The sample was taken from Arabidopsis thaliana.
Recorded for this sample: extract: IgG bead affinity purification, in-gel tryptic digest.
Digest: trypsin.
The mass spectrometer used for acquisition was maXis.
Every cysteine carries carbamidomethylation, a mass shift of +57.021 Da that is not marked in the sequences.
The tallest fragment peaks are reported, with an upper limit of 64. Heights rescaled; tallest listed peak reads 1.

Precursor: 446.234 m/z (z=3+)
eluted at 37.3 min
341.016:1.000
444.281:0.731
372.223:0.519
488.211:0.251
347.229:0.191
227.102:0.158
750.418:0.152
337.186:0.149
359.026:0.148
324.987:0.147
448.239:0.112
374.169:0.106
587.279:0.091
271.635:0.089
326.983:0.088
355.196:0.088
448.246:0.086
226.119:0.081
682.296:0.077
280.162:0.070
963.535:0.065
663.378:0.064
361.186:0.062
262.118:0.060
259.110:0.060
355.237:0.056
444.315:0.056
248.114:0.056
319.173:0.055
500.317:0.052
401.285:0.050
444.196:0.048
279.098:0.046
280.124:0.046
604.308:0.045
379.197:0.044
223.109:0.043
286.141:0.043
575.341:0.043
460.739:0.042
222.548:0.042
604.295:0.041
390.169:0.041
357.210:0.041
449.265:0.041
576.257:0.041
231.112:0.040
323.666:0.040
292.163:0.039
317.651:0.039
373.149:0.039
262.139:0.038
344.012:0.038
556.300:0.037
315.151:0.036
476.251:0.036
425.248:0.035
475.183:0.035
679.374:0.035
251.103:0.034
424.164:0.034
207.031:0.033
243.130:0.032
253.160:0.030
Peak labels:
b3 374.169
y8²⁺ 425.248
b4 488.211
b5 587.279
y6 679.374
y7 750.418
y9 963.535
Rank 1: LMENVASIFQGK (confidence 0.85)
Mods: none | Elemental formula: C59H97N15O18S | Calculated mass: 1335.6857 Da | Bond coverage: 4 of 11 | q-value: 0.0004 | Order taken from the database: L1-E3, S7-K12